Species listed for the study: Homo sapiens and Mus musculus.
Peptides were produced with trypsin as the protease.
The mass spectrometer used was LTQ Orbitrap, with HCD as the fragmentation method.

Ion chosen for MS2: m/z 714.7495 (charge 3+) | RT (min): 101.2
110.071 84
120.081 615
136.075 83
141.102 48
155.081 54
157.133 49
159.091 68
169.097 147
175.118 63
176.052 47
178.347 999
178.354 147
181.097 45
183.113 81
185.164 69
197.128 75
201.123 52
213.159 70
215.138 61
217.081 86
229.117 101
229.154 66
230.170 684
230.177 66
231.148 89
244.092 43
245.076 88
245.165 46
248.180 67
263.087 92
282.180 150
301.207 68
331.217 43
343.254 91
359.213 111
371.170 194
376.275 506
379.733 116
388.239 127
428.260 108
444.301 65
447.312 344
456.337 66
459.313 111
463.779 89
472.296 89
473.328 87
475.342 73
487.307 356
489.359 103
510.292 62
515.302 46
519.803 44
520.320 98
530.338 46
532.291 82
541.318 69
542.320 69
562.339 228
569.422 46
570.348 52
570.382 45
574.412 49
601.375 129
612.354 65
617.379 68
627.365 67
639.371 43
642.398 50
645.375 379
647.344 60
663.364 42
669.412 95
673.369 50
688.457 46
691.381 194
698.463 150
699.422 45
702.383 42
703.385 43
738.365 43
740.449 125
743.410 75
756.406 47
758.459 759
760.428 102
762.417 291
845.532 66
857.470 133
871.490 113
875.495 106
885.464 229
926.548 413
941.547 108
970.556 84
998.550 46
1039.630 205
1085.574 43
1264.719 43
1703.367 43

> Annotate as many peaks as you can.
376.275 → y1
447.312 → y2
562.339 → y3
691.381 → y4
762.417 → y5
875.495 → y6
532.291 → b3
645.375 → b4
758.459 → b5
926.548 → b7
1039.630 → b8
673.369 → y4-18
627.365 → b4-18
740.449 → b5-18
617.379 → a4
282.180 → int. LPA
510.292 → int. PAIVE
230.170 → intact tag

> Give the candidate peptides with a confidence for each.
(tmt)-SQSLLPAIVELAEDAK(tmt)
Est. probability: 99%